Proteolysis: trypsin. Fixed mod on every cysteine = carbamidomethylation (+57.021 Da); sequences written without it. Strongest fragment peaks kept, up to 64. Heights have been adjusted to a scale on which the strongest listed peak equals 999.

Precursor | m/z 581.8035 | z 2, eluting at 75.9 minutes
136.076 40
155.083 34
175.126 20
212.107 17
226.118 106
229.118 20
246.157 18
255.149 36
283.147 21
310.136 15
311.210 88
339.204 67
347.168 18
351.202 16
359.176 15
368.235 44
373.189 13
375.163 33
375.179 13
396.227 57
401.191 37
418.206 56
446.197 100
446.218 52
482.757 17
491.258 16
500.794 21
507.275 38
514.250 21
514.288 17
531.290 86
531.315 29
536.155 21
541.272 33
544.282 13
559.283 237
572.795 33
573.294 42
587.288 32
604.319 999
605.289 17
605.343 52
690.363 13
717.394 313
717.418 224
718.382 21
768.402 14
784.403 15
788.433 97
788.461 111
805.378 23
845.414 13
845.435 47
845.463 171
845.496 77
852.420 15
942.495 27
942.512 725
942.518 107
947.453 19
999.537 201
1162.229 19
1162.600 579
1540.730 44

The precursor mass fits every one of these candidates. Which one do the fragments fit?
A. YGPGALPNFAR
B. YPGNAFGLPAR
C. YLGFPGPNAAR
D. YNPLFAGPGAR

A = YGPGALPNFAR. Matched ions (b and y): 11 for A, 3 for B, 2 for C and 4 for D.

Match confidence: 99%
Peak annotations: 136.076 Imm-Y, 226.118 int PGA, 246.157 y2, 339.204 int PGAL, 347.168 a4, 375.163 b4, 396.227 int ALPN, 418.206 a5, 446.197 b5, 507.275 y4, 531.290 a6, 541.272 b6-H2O, 559.283 b6, 572.795 precursor-H2O 2+, 573.294 precursor-NH3 2+, 587.288 y5-NH3, 604.319 y5, 717.394 y6, 788.433 y7, 845.463 y8, 942.518 y9, 999.537 y10, 1162.600 precursor